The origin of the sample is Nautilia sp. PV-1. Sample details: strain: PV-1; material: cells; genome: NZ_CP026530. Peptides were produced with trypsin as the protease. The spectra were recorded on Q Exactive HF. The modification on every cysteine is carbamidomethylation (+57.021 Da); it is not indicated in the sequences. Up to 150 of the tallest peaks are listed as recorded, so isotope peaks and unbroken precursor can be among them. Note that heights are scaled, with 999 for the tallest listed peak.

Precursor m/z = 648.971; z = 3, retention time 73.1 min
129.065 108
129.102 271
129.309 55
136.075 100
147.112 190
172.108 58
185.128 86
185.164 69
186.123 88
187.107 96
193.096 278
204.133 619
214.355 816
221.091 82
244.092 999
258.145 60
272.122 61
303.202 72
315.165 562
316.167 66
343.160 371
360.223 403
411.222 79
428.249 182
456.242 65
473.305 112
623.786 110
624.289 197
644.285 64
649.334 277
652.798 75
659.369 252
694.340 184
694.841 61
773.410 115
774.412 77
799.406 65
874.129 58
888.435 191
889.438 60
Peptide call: AGDVIADGPNM(ox)DNGELGVGK (prob. 99%)
Modifications: oxidation on M11
Molecular formula: C79H129N23O32S
Calculated monoisotopic mass: 1943.8895 Da
Protein: DNA-directed RNA polymerase subunit beta (rpoB, B9L7J6)
Position in protein: 788-807
Observed mass: 1943.891 Da
Order not shown by the fragments: A1-G2, A6-G8, P9-M11, G14-E15
Assignments: [(129.07, "b(2)"), (129.10, "y(1)-H2O"), (147.11, "y(1)"), (185.13, "internal-IA"), (186.12, "y(2)-H2O"), (187.11, "y(2)-NH3"), (204.13, "y(2)"), (244.09, "b(3)"), (272.12, "internal-GDV"), (303.20, "y(3)"), (315.17, "a(4)"), (316.17, "a(4) iso1"), (343.16, "b(4)"), (360.22, "y(4)"), (428.25, "a(5)"), (456.24, "b(5)"), (473.31, "y(5)"), (623.79, "y(12)++"), (659.37, "y(7)"), (773.41, "y(8)"), (774.41, "y(8) iso1"), (888.44, "y(9)"), (889.44, "y(9) iso1")]